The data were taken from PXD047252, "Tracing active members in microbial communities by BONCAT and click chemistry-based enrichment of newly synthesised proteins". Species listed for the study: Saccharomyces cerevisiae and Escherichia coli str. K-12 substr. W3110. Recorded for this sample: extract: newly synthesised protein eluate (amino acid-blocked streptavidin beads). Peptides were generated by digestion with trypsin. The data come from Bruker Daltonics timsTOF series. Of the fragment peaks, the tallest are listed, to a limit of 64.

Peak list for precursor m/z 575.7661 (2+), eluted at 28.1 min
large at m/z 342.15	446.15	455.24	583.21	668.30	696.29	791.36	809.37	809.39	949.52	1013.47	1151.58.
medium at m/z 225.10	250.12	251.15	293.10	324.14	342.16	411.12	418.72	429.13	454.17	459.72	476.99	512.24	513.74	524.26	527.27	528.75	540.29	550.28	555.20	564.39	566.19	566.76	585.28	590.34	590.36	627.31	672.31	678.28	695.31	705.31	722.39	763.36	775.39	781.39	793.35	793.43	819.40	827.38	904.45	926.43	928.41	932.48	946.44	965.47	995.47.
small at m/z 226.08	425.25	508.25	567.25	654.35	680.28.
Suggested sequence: HSDNELLHW, probability 99%
Mods: none; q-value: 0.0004; Protein match: Beta-galactosidase (lacZ, Q8X685); Termini: one end was not made by the enzyme
Fragment annotation: y2 342.15, y3 455.24, y7 926.43, y8 1013.47, b2 225.10, b4 454.17, b5 583.21, b6 696.29, b7 809.37, b8 946.44, y8-H2O 995.47, b5-NH3 566.19, b6-H2O 678.28, b7-H2O 791.36, a6 668.30, a7 781.39, prec-H2O 2+ 566.76, prec-NH3 2+ 567.25, internal SDNE 446.15